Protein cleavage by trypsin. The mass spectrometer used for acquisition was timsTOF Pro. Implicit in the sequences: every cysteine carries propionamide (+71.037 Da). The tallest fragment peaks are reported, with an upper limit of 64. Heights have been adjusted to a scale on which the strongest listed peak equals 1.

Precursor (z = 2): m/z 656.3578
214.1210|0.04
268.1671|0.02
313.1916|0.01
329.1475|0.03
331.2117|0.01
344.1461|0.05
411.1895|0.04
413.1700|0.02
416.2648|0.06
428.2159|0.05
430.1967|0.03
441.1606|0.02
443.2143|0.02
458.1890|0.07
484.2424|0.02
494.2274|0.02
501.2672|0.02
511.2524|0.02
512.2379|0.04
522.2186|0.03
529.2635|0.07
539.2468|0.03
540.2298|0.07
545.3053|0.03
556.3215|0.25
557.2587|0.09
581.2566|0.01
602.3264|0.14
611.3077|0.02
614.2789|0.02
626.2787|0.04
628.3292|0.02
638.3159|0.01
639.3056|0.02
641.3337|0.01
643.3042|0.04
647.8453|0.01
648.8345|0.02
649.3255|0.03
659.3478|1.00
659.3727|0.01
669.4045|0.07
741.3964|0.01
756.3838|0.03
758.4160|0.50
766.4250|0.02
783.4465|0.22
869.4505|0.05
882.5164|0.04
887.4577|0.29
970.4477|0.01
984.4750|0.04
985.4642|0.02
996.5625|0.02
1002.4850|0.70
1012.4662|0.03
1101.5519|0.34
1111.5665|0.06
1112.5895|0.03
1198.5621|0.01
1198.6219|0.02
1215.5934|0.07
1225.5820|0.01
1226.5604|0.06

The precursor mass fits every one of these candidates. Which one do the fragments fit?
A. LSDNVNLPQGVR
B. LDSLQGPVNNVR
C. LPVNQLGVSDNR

A: LSDNVNLPQGVR. Matched b and y ion counts: 11 for A, 2 for B and 3 for C.

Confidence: 0.99
Peaks accounted for: {"y3": 331.2117, "y5": 556.3215, "y6": 669.4045, "y7": 783.4465, "y8": 882.5164, "y9": 996.5625, "y11": 1198.6219, "b4": 430.1967, "b5": 529.2635, "b6": 643.3042, "b7": 756.3838, "y7-NH3": 766.4250, "b4-NH3": 413.1700, "b5-H2O": 511.2524, "b5-NH3": 512.2379, "b6-NH3": 626.2787, "a5": 501.2672, "precursor-NH3²⁺": 647.8453}